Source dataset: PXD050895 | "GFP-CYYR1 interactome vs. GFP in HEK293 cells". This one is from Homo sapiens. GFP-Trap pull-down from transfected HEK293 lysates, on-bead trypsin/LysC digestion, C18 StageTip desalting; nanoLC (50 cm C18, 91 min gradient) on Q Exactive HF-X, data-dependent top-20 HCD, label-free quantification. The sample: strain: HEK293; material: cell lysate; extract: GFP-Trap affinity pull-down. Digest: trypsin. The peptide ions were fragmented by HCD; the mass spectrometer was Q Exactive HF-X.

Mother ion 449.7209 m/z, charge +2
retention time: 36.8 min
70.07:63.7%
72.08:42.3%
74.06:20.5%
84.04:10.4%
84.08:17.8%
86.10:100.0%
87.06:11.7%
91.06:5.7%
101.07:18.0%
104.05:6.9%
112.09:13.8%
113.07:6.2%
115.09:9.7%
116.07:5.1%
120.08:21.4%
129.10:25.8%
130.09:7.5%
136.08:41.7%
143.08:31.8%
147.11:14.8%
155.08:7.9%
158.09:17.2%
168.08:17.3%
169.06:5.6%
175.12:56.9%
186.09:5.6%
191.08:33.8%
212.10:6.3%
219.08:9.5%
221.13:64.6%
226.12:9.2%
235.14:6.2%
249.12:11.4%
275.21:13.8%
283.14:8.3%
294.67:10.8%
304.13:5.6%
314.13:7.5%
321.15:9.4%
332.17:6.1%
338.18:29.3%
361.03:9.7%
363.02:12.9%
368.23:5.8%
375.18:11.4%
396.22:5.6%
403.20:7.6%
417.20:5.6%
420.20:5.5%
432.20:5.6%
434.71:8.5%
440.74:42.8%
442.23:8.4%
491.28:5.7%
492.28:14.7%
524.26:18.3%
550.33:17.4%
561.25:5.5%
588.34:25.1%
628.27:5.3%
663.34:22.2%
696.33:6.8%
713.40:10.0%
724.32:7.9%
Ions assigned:
175.12: y1
375.18: y3
561.25: y4
338.18: b3
524.26: b4
724.32: b6
158.09: y1-NH3
696.33: a6
70.07: P immonium
86.10: L/I immonium
112.09: R-NH3 immonium
Proposed peptide: SIHWPCR
Certainty: 0.55
Neutral mass: 897.427 Da